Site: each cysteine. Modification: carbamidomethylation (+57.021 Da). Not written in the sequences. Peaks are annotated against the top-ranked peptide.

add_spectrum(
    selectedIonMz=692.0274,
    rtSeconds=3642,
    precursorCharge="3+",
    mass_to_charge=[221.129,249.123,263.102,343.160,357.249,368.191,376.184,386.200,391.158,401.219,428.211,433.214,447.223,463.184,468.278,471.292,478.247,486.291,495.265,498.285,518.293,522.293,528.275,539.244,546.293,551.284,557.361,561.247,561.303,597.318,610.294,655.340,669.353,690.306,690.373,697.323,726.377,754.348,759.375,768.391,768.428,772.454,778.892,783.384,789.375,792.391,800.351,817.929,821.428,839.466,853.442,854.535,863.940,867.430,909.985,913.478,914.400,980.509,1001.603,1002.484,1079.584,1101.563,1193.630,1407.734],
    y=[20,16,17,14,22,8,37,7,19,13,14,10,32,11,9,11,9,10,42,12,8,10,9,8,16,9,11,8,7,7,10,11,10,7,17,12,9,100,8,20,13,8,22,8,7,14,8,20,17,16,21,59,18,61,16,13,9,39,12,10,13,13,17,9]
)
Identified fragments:
* 821.43 = y6
* 778.89 = y13^2+
* 863.94 = y15^2+
* 913.48 = y16^2+
* 249.12 = b2
* 518.29 = b5
* 690.37 = b7
* 221.13 = a2
Peptide matches:
#1 TFVGIATFDSTIHFYNLK 90%
Monoisotopic mass: 2073.0571 Da
Share of listed intensity explained: 12%
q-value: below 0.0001
Order not shown by the fragments: T1-F2, G4-I5, A6-T7, F8-I12, H13-K18

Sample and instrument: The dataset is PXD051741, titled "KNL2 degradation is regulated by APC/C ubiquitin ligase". The sample was taken from Arabidopsis thaliana. The sample: extract: IgG bead affinity purification, in-gel tryptic digest. Proteins were subjected to digestion with trypsin. The instrument was maXis.